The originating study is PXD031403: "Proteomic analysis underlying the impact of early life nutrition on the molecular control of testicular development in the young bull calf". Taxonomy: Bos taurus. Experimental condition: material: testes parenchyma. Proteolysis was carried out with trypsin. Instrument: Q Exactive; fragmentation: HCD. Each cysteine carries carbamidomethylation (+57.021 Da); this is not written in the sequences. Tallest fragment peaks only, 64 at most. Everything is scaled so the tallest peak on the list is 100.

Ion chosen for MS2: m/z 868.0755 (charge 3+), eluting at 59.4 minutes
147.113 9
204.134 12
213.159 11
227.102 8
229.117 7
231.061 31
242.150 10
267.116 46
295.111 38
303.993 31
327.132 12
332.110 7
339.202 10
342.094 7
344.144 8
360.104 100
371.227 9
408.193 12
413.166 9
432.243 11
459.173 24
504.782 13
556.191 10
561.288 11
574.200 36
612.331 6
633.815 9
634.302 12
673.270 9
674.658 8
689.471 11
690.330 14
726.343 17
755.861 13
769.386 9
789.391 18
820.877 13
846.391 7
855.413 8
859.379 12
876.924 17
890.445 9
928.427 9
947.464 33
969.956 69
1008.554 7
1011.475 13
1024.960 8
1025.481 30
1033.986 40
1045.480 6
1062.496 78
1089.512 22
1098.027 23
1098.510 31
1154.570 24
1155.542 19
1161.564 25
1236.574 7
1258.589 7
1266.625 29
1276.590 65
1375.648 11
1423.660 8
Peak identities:
- y9, 1008.554
- y9 2+, 504.782
- y13 2+, 755.861
- y15 2+, 876.924
- y17 2+, 969.956
- y18 2+, 1033.986
- y19 2+, 1098.027
- y20 2+, 1154.570
- b2, 295.111
- b3, 408.193
- y18-NH3 2+, 1025.481
- y19-NH3 2+, 1089.512
- a2, 267.116
Candidate sequences:
  MYLQQGELEEEEDERGPTPPVR | 90%
Calculated mass: 2601.2017 Da; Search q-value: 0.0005; Organism: Bos taurus; Neutral mass: 2601.205 Da